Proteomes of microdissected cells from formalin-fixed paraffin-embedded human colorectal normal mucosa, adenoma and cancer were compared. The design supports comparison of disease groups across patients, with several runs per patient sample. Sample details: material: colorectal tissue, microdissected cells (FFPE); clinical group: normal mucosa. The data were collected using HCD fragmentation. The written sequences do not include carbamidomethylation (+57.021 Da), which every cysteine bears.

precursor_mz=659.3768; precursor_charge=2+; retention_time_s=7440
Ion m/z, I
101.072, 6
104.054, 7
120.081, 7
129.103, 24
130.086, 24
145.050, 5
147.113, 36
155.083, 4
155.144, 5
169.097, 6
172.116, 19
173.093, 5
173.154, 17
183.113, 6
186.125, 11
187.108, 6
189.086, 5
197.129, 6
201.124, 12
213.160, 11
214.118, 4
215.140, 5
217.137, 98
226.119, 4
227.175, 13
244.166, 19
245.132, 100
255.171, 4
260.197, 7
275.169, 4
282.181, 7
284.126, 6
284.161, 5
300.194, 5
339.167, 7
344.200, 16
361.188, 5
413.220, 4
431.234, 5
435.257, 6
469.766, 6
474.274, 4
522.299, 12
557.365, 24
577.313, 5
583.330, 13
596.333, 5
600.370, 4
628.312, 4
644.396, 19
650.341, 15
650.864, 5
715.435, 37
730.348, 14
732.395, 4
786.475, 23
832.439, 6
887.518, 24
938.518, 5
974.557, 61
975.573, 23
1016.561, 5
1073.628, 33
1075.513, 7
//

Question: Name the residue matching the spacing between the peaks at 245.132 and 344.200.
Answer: That is a gap of 99.068, so it matches valine (V) (residue mass 99.068).

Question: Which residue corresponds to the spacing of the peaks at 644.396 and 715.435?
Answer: Between the peaks lies a gap of 71.039, matching alanine (A), for which the residue mass is 71.037.

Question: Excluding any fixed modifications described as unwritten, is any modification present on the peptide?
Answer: No, nothing to report.

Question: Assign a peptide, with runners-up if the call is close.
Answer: MLVSTAASPSLIK
Certainty: very strong

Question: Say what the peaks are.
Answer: b2 (245.132); a2 (217.137); y10 (974.557); y7 (715.435); y1 (147.113); y11 (1073.628); y9 (887.518); y5 (557.365); y1-H2O (129.103); y1-NH3 (130.086); y8 (786.475); y6 (644.396); b3 (344.200); LI internal (227.175); SL internal (201.124); LV internal (213.160); y2 (260.197); imm(M) (104.054); LVS-H2O internal (282.181); y9-H2O^2 (435.257); VS internal (187.108); SL-H2O internal (183.113); VS-H2O internal (169.097); b4 (431.234); TA internal (173.093); p-NH3^2 (650.864); LVS internal (300.194); ST internal (189.086); b4-H2O (413.220); TA-H2O internal (155.083)

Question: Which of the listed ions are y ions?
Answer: y1, y2, y5, y6, y7, y8, y9, y10 and y11.

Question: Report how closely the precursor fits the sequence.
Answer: That is an error of +1.3 ppm, since the calculated m/z is 659.3760.

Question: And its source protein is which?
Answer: Lamina-associated polypeptide 2, isoform alpha (TMPO, P42166), residues 303 to 315.